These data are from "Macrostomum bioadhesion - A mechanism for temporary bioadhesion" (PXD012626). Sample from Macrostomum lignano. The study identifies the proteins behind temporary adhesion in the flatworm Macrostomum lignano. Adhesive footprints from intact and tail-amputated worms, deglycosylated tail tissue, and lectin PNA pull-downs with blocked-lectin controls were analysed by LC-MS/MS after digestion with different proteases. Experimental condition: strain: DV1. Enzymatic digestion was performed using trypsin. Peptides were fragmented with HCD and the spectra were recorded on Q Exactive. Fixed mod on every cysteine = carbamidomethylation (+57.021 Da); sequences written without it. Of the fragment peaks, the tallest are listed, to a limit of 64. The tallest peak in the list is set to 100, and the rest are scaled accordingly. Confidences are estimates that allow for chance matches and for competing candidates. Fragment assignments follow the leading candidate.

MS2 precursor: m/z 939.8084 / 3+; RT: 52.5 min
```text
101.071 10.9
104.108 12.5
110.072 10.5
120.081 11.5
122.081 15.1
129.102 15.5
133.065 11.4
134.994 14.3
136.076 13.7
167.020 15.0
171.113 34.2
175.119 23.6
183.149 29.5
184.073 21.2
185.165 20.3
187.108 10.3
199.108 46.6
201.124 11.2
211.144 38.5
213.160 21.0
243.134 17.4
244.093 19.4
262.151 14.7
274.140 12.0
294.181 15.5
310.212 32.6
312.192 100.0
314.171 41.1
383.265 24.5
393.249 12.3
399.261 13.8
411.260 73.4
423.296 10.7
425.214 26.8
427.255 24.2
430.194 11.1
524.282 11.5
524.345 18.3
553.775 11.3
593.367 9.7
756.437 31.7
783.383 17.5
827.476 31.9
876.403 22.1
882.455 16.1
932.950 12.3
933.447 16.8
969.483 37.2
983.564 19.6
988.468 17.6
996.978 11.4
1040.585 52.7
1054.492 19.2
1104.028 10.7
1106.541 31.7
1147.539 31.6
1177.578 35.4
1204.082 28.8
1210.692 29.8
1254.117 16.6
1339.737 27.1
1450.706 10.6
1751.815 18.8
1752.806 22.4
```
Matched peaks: y1 +R (175.119), y2 +S (262.151), y3 +Y (425.214), y4 +V (524.282), y6 +QM (783.383), y7 +V (882.455), y8 +S (969.483), y9 +H (1106.541), y9(2+) (553.775), y10 +A (1177.578), y13 +SSV (1450.706), y16 +GED (1751.815), y16(2+) (876.403), y17(2+) +I (932.950), y18(2+) +Q (996.978), y19(2+) +D (1054.492), y20(2+) +V (1104.028), y21(2+) +S (1147.539), y22(2+) +L (1204.082), b2 +TP (199.108), b3 +I (312.192), b4 +V (411.260), b5 +L (524.345), y18-NH3(2+) (988.468), b3-H2O (294.181), b4-H2O (393.249), b6-H2O (593.367), a2 (171.113), a4 (383.265), internal-PI-CO (183.149), internal-IV-CO (185.165), internal-SV (187.108), internal-LS (201.124), internal-PI (211.144), internal-IV (213.160), internal-DQ (244.093), internal-SSV (274.140), internal-PIV (310.212), internal-VLSV (399.261), internal-PIVL (423.296), internal-SVDQ (430.194), Imm-Q (101.071), Imm-H (110.072), Imm-Y (136.076), y17(2+) 13C (933.447), y16 13C (1752.806)
Proposed peptide: TPIVLSVDQIGEDSSVAHSVQMVYSR, almost certain
Modified residues: none
Formula: C121H197N33O42S
Neutral mass: 2816.403 Da